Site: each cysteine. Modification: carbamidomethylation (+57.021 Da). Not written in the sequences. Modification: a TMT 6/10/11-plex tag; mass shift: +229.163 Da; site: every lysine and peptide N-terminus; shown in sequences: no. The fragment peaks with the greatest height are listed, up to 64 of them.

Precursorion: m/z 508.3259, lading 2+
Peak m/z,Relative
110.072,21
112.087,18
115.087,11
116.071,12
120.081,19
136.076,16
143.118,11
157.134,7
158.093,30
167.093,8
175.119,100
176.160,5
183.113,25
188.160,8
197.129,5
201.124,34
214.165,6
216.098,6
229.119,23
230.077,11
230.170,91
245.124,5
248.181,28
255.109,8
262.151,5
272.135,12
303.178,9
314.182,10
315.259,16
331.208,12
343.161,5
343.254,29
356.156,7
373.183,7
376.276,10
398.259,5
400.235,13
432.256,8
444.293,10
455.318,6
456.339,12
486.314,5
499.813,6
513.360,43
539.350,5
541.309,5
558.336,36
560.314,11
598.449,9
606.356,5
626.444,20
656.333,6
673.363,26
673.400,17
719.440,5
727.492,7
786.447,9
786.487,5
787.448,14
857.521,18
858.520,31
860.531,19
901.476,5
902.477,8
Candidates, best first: {"LLGITNR": "99%"}
PTMs: only the fixed ones; Elemental formula: C42[13C]4H83N12[15N]O12; Bond coverage: 6 of 6; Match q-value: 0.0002; Protein match: Glutamine--fructose-6-phosphate aminotransferase [isomerizing] (glmS, Q31QV3); Protein positions: 403-409; Organism: Synechococcus elongatus; Residues whose order the peaks leave open: none
Peaks accounted for:
112.087 immonium R-NH3
158.093 y1-NH3
175.119 y1
230.170 cleaved tag
272.135 y2-NH3
315.259 a1
343.254 b1
373.183 y3-NH3
456.339 b2
499.813 prec-NH3^2+
513.360 b3
560.314 y5
598.449 a4
626.444 b4
673.400 y6
727.492 b5

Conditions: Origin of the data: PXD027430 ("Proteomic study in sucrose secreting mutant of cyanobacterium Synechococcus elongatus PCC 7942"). Organism(s): Synechococcus elongatus PCC 7942 = FACHB-805. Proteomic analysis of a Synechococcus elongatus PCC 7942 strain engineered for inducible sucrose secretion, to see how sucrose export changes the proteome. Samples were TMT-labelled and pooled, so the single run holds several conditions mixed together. Protein cleavage by trypsin. Mass spectrometer: Q Exactive HF.